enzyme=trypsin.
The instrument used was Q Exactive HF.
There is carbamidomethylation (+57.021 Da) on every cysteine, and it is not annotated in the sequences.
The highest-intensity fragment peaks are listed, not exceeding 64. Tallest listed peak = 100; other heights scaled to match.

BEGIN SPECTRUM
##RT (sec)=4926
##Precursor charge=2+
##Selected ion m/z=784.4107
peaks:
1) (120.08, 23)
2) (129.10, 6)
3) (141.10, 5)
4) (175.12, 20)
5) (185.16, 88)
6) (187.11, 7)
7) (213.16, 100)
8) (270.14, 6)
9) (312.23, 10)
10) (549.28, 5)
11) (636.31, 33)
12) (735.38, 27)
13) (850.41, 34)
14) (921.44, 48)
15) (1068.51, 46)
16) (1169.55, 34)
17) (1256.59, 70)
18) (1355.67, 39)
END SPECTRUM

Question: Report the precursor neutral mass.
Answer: The neutral mass is 1566.807 Da, from (m/z − 1.00728) × 2.

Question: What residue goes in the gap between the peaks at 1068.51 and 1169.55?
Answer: The gap amounts to 101.04; the matching residue is threonine (T) at residue mass 101.05.

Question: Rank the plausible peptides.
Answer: LVVSTFADVSGVMSR, 99%

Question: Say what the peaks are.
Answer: 120.08 (F immonium); 175.12 (y1); 185.16 (a2); 187.11 (internal VS); 213.16 (b2); 312.23 (b3); 549.28 (y5); 636.31 (y6); 735.38 (y7); 850.41 (y8); 921.44 (y9); 1068.51 (y10); 1169.55 (y11); 1256.59 (y12); 1355.67 (y13)

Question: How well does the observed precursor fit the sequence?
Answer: theoretical_mz=784.4111; error=-0.5 ppm.